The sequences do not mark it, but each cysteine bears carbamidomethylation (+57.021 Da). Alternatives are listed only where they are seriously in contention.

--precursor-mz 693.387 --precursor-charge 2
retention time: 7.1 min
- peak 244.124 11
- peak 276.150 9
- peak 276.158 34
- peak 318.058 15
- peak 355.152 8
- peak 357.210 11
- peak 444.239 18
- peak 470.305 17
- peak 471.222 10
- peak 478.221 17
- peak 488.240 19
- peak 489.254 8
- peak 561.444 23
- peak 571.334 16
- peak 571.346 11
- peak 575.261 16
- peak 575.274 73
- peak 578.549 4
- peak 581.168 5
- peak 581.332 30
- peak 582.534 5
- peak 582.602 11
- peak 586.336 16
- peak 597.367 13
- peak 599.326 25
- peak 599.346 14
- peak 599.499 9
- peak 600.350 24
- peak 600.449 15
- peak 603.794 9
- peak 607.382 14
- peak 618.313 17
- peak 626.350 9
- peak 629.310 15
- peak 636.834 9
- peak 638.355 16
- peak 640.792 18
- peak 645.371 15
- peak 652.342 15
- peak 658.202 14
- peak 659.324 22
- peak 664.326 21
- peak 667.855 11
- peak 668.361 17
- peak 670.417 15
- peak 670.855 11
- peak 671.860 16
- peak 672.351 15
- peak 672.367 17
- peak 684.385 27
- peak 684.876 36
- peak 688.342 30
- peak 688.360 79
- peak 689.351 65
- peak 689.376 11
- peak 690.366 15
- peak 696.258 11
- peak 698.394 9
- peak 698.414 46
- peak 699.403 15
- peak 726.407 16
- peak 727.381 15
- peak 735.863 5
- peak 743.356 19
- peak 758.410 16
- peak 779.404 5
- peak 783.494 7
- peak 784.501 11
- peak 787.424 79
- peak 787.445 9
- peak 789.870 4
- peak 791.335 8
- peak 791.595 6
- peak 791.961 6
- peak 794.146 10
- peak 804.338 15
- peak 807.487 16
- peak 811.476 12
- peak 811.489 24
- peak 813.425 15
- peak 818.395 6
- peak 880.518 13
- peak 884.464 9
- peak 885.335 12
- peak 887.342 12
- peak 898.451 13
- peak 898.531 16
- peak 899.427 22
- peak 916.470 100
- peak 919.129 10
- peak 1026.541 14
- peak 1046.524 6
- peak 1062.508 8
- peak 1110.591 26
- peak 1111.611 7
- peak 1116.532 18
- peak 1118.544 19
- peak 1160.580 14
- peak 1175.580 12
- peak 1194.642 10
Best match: LIDKEVISPDTR
Confidence: very strong
Elemental formula: C60H104N16O21
Protein: NADH-cytochrome b5 reductase 3 (Cyb5r3, Q9DCN2)
Residues: 47-58
Taxon: Mus musculus
Order not fixed by the main ion series: I2-K4, P9-D10, T11-R12
Identified fragments:
* 916.470 = y8
* 787.424 = y7
* 688.360 = y6
* 575.274 = y5
* 698.414 = b6
* 684.876 = p-NH3^2+
* 581.332 = b5-H2O
* 684.385 = p-H2O^2+
* 1110.591 = b10
* 811.489 = b7
* 488.240 = y4
* 470.305 = b4
* 898.531 = b8
* 599.346 = b5
* 1026.541 = y9-H2O
* 898.451 = y8-H2O
* 880.518 = b8-H2O
* 357.210 = int(IDK)
* 571.346 = a5
* 471.222 = y4-NH3
* 1194.642 = b11-NH3
* 636.834 = y11^2+
* 783.494 = a7

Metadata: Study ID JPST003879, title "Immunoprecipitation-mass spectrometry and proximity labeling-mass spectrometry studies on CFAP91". The sample was obtained from Mus musculus. Recorded for this sample: method: nanoLC-MS/MS, timsTOF Pro. Protein cleavage by trypsin.